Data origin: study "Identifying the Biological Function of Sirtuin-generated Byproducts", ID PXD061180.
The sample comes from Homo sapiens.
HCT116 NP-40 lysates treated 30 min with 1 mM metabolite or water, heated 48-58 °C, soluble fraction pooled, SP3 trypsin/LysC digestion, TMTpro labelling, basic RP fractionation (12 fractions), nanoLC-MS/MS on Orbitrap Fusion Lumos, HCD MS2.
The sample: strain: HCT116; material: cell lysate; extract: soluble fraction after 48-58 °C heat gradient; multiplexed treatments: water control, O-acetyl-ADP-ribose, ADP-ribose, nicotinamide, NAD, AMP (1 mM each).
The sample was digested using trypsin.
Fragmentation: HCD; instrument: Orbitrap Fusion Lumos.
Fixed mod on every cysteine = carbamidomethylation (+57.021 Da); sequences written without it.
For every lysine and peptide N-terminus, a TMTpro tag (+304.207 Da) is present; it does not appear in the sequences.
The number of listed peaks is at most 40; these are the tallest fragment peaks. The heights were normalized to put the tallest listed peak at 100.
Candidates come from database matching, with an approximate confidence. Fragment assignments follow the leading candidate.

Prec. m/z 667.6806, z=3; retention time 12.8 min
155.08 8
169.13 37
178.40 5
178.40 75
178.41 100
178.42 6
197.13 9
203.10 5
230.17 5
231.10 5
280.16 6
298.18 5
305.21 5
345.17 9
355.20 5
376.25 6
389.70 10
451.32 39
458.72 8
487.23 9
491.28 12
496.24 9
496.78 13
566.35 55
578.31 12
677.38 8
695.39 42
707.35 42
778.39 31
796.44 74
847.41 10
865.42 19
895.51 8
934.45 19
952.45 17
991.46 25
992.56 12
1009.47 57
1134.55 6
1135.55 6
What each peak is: y1 (451.32) | y2 (566.35) | y3 (695.39) | y4 (796.44) | y5 (895.51) | y6 (992.56) | y6++ (496.78) | b1 (376.25) | b2 (491.28) | b3 (578.31) | b4 (707.35) | b5 (778.39) | b6 (865.42) | b7 (952.45) | b8 (1009.47) | y3-H2O (677.38) | b6-H2O (847.41) | b7-H2O (934.45) | b8-H2O (991.46) | int(GP) (155.08) | int(PV-CO) (169.13) | int(PV) (197.13) | int(TE-CO) (203.10) | int(TE) (231.10) | int(PVT-H2O) (280.16) | int(PVT) (298.18) | int(GPVT) (355.20) | intact tag (305.21)
Candidates:
- ADSEASSGPVTEDK 0.99
Calculated monoisotopic mass: 2000.0195 Da
Error: +0.2 ppm
Matched intensity: 70%
Bonds covered: 13 of 13
Protein: SLIT-ROBO Rho GTPase-activating protein 1 (SRGAP1, Q7Z6B7)
Position in protein: 814-827
Taxon: Homo sapiens
Observed mass: 2000.020 Da
Order taken from the database: none